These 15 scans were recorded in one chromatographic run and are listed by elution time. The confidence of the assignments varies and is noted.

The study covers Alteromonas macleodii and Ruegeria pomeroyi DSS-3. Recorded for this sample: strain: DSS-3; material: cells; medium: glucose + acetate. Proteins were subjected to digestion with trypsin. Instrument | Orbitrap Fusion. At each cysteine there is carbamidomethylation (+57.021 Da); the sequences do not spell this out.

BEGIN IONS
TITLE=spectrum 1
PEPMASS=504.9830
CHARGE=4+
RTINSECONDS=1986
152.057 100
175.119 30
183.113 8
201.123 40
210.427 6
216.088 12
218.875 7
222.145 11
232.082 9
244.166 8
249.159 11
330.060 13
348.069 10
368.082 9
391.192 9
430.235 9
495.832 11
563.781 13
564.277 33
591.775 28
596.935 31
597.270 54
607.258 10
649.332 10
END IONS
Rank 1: not identified

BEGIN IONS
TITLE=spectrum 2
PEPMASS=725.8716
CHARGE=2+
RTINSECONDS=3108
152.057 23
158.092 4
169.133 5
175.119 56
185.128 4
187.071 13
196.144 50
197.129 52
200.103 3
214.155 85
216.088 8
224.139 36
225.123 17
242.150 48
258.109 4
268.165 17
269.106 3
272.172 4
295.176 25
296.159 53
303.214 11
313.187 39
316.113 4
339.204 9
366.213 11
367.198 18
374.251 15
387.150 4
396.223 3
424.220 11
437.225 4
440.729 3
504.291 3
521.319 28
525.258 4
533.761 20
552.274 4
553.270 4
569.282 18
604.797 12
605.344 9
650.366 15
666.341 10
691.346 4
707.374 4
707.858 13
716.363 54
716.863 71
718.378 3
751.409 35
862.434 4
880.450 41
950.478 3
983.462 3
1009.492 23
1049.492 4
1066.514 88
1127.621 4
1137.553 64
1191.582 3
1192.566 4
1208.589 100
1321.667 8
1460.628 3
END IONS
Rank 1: QLAAGEETEFAKR selected as M+1 (0.90)
Molecular formula: C62H100N18O22
Cleavages seen: 12 of 12
What each peak is: 158.092 -> y1-17; 175.119 -> y1; 185.128 -> internal-LA; 187.071 -> internal-GE; 200.103 -> internal-AAG; 214.155 -> a2; 224.139 -> b2-18; 225.123 -> b2-17; 242.150 -> b2; 258.109 -> internal-AGE; 295.176 -> b3-18; 296.159 -> b3-17; 303.214 -> y2; 313.187 -> b3; 316.113 -> internal-GEE; 366.213 -> b4-18; 367.198 -> b4-17; 374.251 -> y3; 387.150 -> internal-AGEE; 424.220 -> b5-17; 440.729 -> y7^2; 504.291 -> y4-17; 521.319 -> y4; 533.761 -> y9^2; 552.274 -> b6-18; 569.282 -> y10^2; 604.797 -> y11^2; 650.366 -> y5; 716.363 -> p-18^2; 716.863 -> p-17^2; 751.409 -> y6; 862.434 -> y7-18; 880.450 -> y7; 1009.492 -> y8; 1049.492 -> y9-17; 1066.514 -> y9; 1137.553 -> y10; 1208.589 -> y11; 1321.667 -> y12

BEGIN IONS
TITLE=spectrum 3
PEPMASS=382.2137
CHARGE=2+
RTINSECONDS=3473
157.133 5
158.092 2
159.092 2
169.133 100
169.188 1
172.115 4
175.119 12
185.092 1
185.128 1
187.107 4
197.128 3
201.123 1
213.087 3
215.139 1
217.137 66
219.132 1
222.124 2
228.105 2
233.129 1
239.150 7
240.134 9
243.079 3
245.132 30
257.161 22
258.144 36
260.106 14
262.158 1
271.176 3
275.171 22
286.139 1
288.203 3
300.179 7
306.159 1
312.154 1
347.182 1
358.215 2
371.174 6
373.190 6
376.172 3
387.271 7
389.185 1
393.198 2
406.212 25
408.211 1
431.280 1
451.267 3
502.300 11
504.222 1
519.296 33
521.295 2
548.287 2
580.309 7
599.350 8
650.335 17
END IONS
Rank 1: no reliable match

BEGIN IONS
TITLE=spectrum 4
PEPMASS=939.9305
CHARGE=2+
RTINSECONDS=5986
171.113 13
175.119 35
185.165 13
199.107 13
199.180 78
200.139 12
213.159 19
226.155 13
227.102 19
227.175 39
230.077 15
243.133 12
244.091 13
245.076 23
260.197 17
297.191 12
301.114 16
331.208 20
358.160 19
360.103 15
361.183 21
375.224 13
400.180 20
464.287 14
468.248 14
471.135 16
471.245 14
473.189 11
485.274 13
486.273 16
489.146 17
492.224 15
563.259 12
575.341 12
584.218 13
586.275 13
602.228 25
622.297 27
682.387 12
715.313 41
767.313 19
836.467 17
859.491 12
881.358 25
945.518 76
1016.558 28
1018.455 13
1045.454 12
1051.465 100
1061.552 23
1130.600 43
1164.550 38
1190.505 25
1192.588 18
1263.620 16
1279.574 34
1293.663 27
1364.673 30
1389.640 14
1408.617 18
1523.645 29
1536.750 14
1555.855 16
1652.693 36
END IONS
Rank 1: no confident match
Several fragments fit a peptide of similar m/z: VLMDQYNAPLISTGMAR (2+, m/z 940.47): 175.119 -> y1; 213.159 -> b2; 622.297 -> y6; 945.518 -> y9; 1016.558 -> y10; 1130.600 -> y11; 1293.663 -> y12; 1536.750 -> y14

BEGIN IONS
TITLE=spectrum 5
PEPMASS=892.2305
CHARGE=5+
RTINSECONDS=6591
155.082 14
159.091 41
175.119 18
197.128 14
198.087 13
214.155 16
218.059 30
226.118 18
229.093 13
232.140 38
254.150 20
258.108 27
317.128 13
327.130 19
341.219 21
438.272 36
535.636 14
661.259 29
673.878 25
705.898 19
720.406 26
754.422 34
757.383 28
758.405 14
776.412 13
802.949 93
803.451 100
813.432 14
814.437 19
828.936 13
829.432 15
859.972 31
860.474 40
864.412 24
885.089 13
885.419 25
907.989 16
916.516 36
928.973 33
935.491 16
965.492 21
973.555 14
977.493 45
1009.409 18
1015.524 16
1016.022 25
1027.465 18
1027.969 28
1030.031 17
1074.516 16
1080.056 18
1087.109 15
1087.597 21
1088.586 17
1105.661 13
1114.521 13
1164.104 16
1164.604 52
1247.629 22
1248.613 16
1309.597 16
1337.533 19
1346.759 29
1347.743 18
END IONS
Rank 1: unknown

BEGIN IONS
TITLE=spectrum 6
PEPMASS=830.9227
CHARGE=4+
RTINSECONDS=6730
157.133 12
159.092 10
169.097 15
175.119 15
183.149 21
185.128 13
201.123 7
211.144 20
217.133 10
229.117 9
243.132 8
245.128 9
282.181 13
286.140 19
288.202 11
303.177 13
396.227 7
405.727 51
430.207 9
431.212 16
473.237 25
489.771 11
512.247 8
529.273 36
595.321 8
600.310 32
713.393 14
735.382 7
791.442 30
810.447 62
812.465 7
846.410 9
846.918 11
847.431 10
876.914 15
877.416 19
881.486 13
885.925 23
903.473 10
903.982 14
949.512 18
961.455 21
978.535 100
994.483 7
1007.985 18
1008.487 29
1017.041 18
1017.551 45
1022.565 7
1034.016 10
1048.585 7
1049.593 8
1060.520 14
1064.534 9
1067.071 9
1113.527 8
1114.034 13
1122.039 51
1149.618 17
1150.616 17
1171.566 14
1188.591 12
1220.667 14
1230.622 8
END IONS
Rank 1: DGLVNHDYVADRLNTSPFIDVPAPLAPEQR selected as M+1 (0.90)
Molecular formula: C147H227N41O47
Cleavages seen: 13 of 29
What each peak is: 157.133 -> internal-LA-28; 169.097 -> internal-PA; 175.119 -> y1; 183.149 -> internal-PL-28; 185.128 -> internal-LA; 201.123 -> internal-ID-28; 211.144 -> internal-PL; 217.133 -> internal-PF-28; 229.117 -> internal-ID; 245.128 -> internal-PF; 282.181 -> internal-APL; 286.140 -> b3; 303.177 -> y2; 405.727 -> y7^2; 473.237 -> internal-PFID; 489.771 -> y9^2; 512.247 -> y4-17; 529.273 -> y4; 600.310 -> y5; 713.393 -> y6; 810.447 -> y7; 876.914 -> b16-18^2; 877.416 -> b16-17^2; 881.486 -> y8; 885.925 -> b16^2; 978.535 -> y9; 1007.985 -> b18^2; 1008.487 -> b18^2+i; 1064.534 -> b19^2; 1113.527 -> b20-17^2; 1114.034 -> b20-17^2+i; 1122.039 -> b20^2; 1171.566 -> b21^2

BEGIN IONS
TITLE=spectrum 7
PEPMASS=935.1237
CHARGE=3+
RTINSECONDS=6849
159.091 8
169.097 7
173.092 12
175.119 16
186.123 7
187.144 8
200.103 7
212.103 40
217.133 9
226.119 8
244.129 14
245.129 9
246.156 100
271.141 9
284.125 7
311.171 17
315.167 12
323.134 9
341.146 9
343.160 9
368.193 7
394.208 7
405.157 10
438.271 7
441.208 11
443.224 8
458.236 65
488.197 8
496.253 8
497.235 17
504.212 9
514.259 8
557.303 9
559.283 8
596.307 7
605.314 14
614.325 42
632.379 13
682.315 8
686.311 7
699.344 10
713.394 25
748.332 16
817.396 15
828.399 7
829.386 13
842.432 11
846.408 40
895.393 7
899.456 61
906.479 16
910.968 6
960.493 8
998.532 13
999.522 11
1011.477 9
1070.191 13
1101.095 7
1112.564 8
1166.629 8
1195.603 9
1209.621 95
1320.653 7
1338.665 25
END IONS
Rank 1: none found
Several fragments fit a peptide of similar m/z: TAAAQAANFPFCTIEPNVGEVGVPDAR (3+, m/z 934.78): 173.092 -> b2; 175.119 -> y1; 244.129 -> b3; 246.156 -> y2; 315.167 -> b4; 443.224 -> b5; 458.236 -> y4; 514.259 -> b6; 557.303 -> y5; 614.325 -> y6; 699.344 -> b8; 713.394 -> y7; 842.432 -> y8; 846.408 -> b9; 899.456 -> y9; 998.532 -> y10; 1112.564 -> y11; 1209.621 -> y12; 1338.665 -> y13

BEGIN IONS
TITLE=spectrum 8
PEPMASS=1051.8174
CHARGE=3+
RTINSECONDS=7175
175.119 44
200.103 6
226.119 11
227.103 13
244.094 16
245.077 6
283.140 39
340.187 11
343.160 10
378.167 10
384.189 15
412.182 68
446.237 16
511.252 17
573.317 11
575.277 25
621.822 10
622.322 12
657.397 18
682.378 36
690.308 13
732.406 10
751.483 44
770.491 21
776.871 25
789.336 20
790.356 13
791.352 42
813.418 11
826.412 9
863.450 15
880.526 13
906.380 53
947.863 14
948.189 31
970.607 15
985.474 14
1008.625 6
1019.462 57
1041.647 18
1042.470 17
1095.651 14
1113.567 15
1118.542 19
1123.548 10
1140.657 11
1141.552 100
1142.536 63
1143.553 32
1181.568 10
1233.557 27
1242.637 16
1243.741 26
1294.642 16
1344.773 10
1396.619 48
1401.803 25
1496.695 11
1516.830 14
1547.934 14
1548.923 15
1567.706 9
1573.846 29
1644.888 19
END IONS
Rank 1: unknown

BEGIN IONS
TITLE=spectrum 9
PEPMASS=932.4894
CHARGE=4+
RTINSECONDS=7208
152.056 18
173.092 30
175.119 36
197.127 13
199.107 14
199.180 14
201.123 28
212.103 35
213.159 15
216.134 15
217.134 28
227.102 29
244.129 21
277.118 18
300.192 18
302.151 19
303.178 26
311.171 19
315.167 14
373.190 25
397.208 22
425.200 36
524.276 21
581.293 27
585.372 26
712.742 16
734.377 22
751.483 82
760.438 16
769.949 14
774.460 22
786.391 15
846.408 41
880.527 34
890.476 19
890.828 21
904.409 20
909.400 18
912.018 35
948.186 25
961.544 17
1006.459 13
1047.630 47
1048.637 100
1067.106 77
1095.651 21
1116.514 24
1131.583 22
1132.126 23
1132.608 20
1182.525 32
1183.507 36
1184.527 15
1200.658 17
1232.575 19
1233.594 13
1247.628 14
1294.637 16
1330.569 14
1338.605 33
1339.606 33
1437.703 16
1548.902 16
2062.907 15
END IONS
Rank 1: unknown

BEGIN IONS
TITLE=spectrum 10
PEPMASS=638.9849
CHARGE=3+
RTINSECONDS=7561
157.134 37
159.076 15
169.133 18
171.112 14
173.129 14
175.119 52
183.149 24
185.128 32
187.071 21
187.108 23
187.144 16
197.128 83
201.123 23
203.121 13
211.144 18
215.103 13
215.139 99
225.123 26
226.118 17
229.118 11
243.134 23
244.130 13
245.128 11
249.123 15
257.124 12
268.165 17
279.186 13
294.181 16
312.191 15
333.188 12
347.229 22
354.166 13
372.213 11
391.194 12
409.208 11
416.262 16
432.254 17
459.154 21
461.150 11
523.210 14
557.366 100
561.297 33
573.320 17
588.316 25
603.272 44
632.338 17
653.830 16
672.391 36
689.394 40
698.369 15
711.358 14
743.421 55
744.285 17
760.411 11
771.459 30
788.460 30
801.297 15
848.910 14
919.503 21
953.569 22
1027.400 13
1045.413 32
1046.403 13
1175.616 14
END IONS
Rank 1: no peptide assigned

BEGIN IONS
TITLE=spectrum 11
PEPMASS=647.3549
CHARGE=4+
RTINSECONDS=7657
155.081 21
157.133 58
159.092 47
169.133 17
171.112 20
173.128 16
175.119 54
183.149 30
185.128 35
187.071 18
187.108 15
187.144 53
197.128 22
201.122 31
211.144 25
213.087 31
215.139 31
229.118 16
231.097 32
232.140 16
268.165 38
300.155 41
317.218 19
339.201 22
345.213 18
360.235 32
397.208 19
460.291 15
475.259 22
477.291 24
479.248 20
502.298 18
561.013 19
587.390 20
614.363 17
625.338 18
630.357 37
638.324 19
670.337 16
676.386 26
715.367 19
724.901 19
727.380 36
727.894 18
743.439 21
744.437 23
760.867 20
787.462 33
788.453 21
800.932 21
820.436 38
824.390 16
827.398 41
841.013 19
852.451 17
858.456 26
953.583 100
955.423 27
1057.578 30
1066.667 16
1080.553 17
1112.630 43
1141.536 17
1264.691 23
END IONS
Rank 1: TLSSM[Oxidation]LAQAGGVTIQPDIAEVTVIR (0.50)
What each peak is: 175.119 -> y1; 187.144 -> a2; 197.128 -> b2-18; 215.139 -> b2; 587.390 -> y5; 787.462 -> y7; 1112.630 -> y10
Looks chimeric with: ALDLPDRLALADALWQSDIHEAR (4+, m/z 648.09): 185.128 -> b2; 300.155 -> b3; 625.338 -> y5; 827.398 -> y7; 1141.536 -> y9; 1264.691 -> b12

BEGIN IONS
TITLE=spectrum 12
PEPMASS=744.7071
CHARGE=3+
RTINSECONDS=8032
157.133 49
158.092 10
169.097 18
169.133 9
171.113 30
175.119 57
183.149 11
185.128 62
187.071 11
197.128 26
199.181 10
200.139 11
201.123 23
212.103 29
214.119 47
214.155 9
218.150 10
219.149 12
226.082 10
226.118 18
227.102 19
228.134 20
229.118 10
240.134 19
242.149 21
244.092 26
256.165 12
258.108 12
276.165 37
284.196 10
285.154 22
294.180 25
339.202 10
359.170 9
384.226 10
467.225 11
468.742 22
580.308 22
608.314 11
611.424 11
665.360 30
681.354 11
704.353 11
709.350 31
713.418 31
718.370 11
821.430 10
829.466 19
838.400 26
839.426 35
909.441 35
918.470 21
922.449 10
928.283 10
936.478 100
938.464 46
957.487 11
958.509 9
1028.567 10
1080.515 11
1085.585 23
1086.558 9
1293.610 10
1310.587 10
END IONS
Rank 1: not identified

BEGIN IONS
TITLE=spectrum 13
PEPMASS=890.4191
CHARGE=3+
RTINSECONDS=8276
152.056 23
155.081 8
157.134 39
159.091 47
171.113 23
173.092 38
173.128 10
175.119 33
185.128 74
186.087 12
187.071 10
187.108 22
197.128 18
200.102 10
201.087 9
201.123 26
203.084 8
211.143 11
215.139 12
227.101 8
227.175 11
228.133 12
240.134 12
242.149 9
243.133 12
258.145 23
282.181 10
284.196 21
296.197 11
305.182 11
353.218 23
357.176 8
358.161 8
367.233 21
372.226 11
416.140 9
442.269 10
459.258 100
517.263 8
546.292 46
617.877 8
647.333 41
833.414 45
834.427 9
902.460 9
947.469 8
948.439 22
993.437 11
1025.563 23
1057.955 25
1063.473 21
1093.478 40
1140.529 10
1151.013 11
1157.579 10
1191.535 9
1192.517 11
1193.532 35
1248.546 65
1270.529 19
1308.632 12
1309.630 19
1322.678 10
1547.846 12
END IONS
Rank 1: GTVCVDMQNFDSVLEVDSLSRAAR (0.30); ALEELGAYWFEEPVAPEDLDGYR (0.05)
What each peak is for the leading candidate: 175.119 -> y1; 240.134 -> b3-18; 258.145 -> b3

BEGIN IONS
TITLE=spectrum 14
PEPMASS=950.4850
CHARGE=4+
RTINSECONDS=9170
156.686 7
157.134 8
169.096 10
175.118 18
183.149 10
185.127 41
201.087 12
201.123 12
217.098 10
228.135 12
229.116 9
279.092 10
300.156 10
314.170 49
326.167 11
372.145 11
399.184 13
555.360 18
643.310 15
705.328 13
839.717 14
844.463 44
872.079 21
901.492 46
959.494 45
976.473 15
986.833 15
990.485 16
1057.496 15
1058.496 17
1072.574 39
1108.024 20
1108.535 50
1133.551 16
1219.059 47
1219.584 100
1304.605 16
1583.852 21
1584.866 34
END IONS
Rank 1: no reliable match

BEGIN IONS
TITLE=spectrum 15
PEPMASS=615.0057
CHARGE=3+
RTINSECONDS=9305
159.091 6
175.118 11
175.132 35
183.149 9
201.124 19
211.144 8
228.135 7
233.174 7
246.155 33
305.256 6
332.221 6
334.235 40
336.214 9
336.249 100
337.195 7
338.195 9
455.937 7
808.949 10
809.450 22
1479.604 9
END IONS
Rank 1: none found